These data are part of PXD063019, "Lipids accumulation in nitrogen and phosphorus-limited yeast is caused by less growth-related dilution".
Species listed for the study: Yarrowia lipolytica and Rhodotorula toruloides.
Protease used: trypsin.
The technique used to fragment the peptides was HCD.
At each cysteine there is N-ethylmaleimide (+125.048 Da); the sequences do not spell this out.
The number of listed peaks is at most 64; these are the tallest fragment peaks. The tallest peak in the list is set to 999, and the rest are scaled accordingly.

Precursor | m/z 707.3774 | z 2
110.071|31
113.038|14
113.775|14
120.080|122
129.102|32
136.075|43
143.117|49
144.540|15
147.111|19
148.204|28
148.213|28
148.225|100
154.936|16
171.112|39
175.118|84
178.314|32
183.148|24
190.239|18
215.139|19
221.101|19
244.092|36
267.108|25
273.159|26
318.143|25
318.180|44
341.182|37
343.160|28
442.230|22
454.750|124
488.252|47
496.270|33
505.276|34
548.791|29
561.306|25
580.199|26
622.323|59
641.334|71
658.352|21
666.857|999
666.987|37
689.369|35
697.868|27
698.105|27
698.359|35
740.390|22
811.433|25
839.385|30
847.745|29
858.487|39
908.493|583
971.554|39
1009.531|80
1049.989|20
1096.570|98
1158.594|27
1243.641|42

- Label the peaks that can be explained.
  908.493  y8
454.750  y8^2
120.080  imm. F
1096.570  y10
175.118  y1
1009.531  y9
641.334  y5
622.323  y11^2
143.117  a2
488.252  b5-H2O
318.180  b3
1243.641  y11
171.112  b2
698.359  prec-H2O^2
505.276  y9^2
496.270  y9-H2O^2
110.071  imm. H
548.791  y10^2
267.108  internal HE
811.433  y7
740.390  y6

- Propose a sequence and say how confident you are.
  GIFSTPAVSHEIR - firm, 99%

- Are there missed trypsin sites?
  Count: 0.

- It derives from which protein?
  phosphoglucomutase (alpha-D-glucose-1,6-bisphosphate-dependent) (FGENESH: predicted gene_11.240, A0A0K3CLR6, Rhodotorula toruloides), residues 1312 to 1324 (other genes whose proteins hold it: 3).